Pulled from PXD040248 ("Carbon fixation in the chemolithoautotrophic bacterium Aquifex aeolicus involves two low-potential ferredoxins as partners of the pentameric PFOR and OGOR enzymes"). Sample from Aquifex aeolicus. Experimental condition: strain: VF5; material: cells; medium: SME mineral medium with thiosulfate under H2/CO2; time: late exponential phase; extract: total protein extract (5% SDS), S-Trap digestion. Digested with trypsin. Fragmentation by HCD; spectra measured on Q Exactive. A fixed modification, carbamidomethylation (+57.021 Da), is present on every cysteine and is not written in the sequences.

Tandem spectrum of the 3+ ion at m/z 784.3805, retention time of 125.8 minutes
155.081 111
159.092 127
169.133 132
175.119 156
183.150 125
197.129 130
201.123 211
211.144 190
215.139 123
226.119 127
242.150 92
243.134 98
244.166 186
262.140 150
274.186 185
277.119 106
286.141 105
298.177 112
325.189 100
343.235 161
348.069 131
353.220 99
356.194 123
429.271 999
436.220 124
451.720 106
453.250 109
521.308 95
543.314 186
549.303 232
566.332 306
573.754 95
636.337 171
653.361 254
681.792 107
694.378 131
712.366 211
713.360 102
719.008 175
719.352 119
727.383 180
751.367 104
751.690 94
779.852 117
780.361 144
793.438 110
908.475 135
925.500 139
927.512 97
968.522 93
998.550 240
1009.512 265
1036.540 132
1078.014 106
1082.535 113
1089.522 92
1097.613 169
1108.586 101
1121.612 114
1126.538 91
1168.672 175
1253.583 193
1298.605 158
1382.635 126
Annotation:
262.140	y2
694.378	y6
908.475	y8
1253.583	y11
1382.635	y12
1078.014	y19²⁺
719.008	y19³⁺
1126.538	y20²⁺
197.129	b2
779.852	b14²⁺
169.133	a2
159.092	W immonium
780.361	b14²⁺+i
Candidates, best first:
#1 VPHGAIHAWEEDTDVFTAIDK (prob. 0.90)
Formula: C106H155N27O34; Theoretical neutral mass: 2350.1230 Da; Precursor mass error: -1.4 ppm; Matched intensity: 18%; Cleavages seen: 8 of 20; Organism: Aquifex aeolicus; Neutral mass: 2350.120 Da; Specificity: one end was not made by the enzyme; Stretches of unproven order: H3-W9, E11-T13, F16-I19, D20-K21